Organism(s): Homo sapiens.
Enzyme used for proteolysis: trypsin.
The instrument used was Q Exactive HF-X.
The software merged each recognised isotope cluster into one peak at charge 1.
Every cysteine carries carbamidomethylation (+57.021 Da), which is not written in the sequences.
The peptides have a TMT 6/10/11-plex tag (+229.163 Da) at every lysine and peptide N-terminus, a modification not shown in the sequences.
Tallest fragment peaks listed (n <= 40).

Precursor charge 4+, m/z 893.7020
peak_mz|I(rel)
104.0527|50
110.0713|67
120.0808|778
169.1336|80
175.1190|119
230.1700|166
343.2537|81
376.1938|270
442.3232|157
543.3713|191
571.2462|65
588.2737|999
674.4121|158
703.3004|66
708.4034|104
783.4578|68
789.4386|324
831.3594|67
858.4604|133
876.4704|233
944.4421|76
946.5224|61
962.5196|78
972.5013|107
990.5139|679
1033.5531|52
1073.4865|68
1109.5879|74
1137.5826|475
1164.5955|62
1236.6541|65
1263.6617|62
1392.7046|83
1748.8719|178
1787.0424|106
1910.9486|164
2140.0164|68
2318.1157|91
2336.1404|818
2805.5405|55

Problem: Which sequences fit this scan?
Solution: IVTMDSNFVPVNDKYSMVELQDPN[+0.9840]SNR [0.95]

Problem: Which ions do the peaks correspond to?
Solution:
| m/z | ion |
|---|---|
| 175.1190 | y1 +R |
| 376.1938 | y3 +SN |
| 588.2737 | y5 +PN[+0.9840] |
| 703.3004 | y6 +D |
| 831.3594 | y7 +Q |
| 944.4421 | y8 +L |
| 1073.4865 | y9 +E |
| 1910.9486 | y14 |
| 2140.0164 | y16 +ND |
| 2336.1404 | y18 +PV |
| 343.2537 | b1 +I |
| 442.3232 | b2 +V |
| 543.3713 | b3 +T |
| 674.4121 | b4 +M |
| 789.4386 | b5 +D |
| 876.4704 | b6 +S |
| 990.5139 | b7 +N |
| 1137.5826 | b8 +F |
| 1236.6541 | b9 +V |
| 571.2462 | y5-NH3 |
| 2318.1157 | y18-H2O |
| 858.4604 | b6-H2O |
| 972.5013 | b7-H2O |
| 962.5196 | a7 |
| 1109.5879 | a8 |
| 783.4578 | internal-PVNDK |
| 946.5224 | internal-PVNDKY |
| 104.0527 | immonium M |
| 120.0808 | immonium F |
| 230.1700 | whole tag |

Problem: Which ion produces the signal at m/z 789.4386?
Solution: m/z 789.4386 is b5: the first 5 residues (IVTMD), charge 1+.

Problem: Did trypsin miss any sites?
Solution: 1, on the C-terminal side of K14.